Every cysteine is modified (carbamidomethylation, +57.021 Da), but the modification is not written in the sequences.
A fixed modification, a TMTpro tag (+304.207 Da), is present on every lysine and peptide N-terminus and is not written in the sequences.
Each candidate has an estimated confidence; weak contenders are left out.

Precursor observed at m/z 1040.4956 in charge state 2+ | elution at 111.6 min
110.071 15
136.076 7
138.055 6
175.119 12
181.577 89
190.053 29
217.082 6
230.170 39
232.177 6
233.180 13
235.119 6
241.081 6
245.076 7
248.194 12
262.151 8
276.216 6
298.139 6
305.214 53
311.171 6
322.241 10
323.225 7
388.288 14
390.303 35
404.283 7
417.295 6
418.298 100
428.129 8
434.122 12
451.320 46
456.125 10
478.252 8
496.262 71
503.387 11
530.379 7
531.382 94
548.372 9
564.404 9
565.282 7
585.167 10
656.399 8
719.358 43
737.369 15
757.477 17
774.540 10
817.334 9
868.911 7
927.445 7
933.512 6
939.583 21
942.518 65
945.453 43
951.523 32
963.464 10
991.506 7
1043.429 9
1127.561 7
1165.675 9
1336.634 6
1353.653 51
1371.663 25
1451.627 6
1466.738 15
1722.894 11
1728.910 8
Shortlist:
1. LLPELS(ph)PEPGS(ph)PHSR: very high
Elemental formula: C79[13C]7H141N21[15N]2O32P2 | Share of listed intensity explained: 46% | Cleavages seen: 8 of 14 | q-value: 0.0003 | Precursor neutral mass: 2078.977 Da
Fragment assignments:
* 175.119 = y1 +R
* 262.151 = y2 +S
* 496.262 = y4 +PH
* 817.334 = y7 +PGS(ph)
* 1043.429 = y9 +PE
* 418.298 = b1 +L
* 531.382 = b2 +L
* 757.477 = b4 +PE
* 478.252 = y4-H2O
* 565.282 = y5-H3PO4
* 719.358 = y7-H3PO4
* 945.453 = y9-H3PO4
* 1451.627 = y13-H3PO4
* 939.583 = b6-H3PO4
* 1165.675 = b8-H3PO4
* 390.303 = a1
* 503.387 = a2
* 991.506 = prec-H3PO4^2+
* 235.119 = internal PH
* 110.071 = imm H
* 305.214 = intact tag

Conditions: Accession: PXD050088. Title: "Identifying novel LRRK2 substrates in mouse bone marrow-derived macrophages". The sample material stems from Mus musculus. Recorded for this sample: material: bone marrow-derived macrophages. Cleaved with trypsin. MS instrument: Orbitrap Eclipse | fragmentation: HCD.